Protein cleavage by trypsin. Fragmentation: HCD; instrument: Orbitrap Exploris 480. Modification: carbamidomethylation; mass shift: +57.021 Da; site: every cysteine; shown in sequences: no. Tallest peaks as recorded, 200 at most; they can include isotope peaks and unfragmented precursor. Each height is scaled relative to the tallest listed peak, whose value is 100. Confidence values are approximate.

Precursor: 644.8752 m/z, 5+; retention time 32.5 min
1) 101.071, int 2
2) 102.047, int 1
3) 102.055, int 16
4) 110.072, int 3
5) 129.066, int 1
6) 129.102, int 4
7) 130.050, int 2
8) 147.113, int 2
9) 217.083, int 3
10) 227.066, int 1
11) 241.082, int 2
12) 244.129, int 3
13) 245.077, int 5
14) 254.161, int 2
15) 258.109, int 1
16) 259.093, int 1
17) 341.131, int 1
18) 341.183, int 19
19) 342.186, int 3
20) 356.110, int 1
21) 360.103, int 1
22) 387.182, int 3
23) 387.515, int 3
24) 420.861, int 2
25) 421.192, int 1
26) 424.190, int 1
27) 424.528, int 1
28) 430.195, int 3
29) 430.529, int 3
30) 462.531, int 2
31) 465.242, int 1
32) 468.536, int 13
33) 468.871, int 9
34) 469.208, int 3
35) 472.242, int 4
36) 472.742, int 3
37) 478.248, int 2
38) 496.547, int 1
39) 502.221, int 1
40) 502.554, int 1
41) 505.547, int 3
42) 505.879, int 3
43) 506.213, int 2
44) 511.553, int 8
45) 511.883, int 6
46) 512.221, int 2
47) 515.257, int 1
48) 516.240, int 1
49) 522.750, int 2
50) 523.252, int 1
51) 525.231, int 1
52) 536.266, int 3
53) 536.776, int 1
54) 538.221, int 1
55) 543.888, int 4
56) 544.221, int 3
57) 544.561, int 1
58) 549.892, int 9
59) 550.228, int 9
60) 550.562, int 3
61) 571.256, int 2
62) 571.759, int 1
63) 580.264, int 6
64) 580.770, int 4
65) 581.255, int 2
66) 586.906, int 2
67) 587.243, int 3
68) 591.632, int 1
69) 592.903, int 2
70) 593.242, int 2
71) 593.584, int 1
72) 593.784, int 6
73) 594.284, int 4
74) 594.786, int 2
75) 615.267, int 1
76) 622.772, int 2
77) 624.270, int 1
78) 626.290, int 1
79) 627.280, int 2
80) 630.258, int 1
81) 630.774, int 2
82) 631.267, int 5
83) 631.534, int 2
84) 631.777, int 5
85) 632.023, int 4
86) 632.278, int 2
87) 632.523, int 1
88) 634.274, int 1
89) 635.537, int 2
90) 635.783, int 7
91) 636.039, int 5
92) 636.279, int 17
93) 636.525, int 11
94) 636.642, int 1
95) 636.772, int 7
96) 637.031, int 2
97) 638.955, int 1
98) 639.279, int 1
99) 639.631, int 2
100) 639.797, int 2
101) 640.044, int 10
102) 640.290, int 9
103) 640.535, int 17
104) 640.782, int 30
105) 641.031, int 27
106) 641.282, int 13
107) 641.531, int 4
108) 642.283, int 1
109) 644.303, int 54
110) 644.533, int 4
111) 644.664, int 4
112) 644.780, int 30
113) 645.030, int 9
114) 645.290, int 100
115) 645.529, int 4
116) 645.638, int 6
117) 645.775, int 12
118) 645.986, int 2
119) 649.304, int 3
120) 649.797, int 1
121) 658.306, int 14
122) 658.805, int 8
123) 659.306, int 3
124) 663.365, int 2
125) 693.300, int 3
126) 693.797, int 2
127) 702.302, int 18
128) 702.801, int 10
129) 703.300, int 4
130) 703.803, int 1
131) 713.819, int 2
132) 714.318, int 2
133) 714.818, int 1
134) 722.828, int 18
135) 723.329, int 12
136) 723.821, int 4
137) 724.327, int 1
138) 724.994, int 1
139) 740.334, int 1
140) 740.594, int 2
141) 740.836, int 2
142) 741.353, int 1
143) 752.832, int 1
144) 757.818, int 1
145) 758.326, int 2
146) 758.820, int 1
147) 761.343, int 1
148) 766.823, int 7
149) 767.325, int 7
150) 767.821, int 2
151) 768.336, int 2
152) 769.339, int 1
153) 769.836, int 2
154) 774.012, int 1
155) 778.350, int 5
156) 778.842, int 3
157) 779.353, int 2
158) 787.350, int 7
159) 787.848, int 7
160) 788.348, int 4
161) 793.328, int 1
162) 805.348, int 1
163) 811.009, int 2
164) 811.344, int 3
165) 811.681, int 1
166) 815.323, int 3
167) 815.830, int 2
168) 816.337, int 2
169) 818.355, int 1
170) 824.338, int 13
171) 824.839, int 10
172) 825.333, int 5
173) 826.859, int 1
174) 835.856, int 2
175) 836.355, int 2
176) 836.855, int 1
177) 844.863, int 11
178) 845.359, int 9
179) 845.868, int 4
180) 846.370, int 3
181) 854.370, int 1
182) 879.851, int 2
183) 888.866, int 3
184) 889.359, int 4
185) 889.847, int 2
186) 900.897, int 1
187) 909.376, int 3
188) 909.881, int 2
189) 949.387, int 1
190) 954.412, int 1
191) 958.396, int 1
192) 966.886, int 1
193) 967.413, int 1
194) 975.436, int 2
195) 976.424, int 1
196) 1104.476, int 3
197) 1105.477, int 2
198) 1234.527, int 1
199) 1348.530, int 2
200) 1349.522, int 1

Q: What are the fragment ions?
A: y3 = 341.183 | b12²⁺ = 702.302 | y12²⁺ = 722.828 | b11-NH3²⁺ = 636.279 | imm E = 102.055 | y11²⁺ = 658.306 | b12³⁺ = 468.536 | b14²⁺ = 824.338 | y12²⁺+i = 723.329 | y14²⁺ = 844.863 | b14²⁺+i = 824.839 | b12²⁺+i = 702.801 | b12³⁺+i = 468.871 | b14³⁺+i = 550.228 | b14³⁺ = 549.892 | y14²⁺+i = 845.359 | y11²⁺+i = 658.805 | b13³⁺ = 511.553 | y13²⁺+i = 787.848 | y13²⁺ = 787.350 | b13²⁺+i = 767.325 | b11-H2O²⁺ = 635.783 | b13²⁺ = 766.823 | b10²⁺ = 580.264 | y10²⁺ = 593.784 | b13³⁺+i = 511.883 | internal ED = 245.077 | y13-H2O²⁺ = 778.350 | y14²⁺+2i = 845.868 | y10²⁺+i = 594.284 | b12²⁺+2i = 703.300 | b10²⁺+i = 580.770 | y8²⁺ = 472.242 | y13²⁺+2i = 788.348 | b11³⁺ = 430.195 | b15²⁺ = 888.866 | y13-NH3²⁺ = 778.842 | imm H = 110.072 | b12³⁺+2i = 469.208 | internal ED-CO = 217.083 | b11³⁺+i = 430.529 | y2 = 244.129 | b10³⁺+i = 387.515 | y14²⁺+3i = 846.370 | y15²⁺ = 909.376 | y11-H2O²⁺ = 649.304 | b14³⁺+2i = 550.562 | y11²⁺+2i = 659.306 | b12-H2O²⁺ = 693.300 | y9²⁺ = 536.266 | b10³⁺ = 387.182 | y3+i = 342.186 | y8²⁺+i = 472.742 | b14-H2O²⁺ = 815.323 | b2 = 254.161 | b12-H2O²⁺+i = 693.797 | internal EE-H2O = 241.082 | b15³⁺ = 592.903 | b4 = 478.248 | y12-NH3²⁺ = 714.318 | y12-H2O²⁺ = 713.819 | b15³⁺+i = 593.242 | b10-H2O²⁺ = 571.256 | y14-H2O²⁺ = 835.856 | b14-H2O²⁺+i = 815.830 | b6 = 663.365 | b15-H2O²⁺ = 879.851 | b9²⁺ = 522.750 | b13³⁺+2i = 512.221 | b13²⁺+2i = 767.821 | y14-H2O²⁺+i = 836.355 | imm Q = 101.071 | y1-NH3 = 130.050 | y10²⁺+2i = 594.786 | y15²⁺+i = 909.881 | b13-H2O²⁺+i = 758.326 | b14-H2O²⁺+2i = 816.337 | y11-NH3²⁺ = 649.797 | internal EDD = 360.103 | y12-NH3²⁺+i = 714.818 | internal ED-H2O = 227.066 | y14-H2O²⁺+2i = 836.855 | b12²⁺+3i = 703.803 | internal EE = 259.093 | b9²⁺+i = 523.252 | b10-H2O²⁺+i = 571.759 | b8²⁺ = 465.242 | b13-H2O²⁺ = 757.818 | y13³⁺ = 525.231 | y16²⁺ = 966.886 | y1-H2O = 129.066

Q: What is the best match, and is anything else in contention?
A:
  RPSHGKHEDDEDEDEEEDQPRPDHPPQ, probability 99%